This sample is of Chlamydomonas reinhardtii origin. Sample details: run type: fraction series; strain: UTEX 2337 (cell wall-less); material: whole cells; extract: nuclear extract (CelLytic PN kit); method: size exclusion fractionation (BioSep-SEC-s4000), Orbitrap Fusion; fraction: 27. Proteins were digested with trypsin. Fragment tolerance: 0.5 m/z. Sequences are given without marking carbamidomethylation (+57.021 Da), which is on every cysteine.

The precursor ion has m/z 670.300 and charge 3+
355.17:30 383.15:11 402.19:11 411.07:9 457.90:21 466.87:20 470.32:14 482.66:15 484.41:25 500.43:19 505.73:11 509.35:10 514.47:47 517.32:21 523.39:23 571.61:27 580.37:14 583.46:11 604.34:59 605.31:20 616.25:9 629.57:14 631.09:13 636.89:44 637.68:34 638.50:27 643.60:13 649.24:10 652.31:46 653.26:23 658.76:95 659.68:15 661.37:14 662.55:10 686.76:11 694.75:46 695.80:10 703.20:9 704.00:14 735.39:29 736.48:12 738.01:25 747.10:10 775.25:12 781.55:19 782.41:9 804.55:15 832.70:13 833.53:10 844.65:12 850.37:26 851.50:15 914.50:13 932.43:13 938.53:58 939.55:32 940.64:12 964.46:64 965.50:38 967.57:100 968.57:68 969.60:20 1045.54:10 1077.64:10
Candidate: THVM[Oxidation]MTNTLNDMSDLNR 50%; or THVMM[Oxidation]TNTLNDMSDLNR 45%
The fragments leave the site open.
Protein match: Flagellar associated protein (CHLRE_12g487700v5, A0A2K3D2B3)
Peak labels (best match): 402.19: y3 | 457.90: b8-H2O²⁺ | 466.87: b8²⁺ | 482.66: y8²⁺ | 514.47: b9-H2O²⁺ | 517.32: y4 | 523.39: b9²⁺ | 580.37: b10²⁺ | 604.34: y5 | 605.31: y5 isotope | 616.25: b5 | 636.89: y16³⁺ | 735.39: y6 | 736.48: y6 isotope | 738.01: b13-H2O²⁺ | 747.10: b13²⁺ | 804.55: b14²⁺ | 850.37: y7 | 851.50: y7 isotope | 932.43: b8 | 964.46: y8 | 965.50: y8 isotope | 1045.54: b9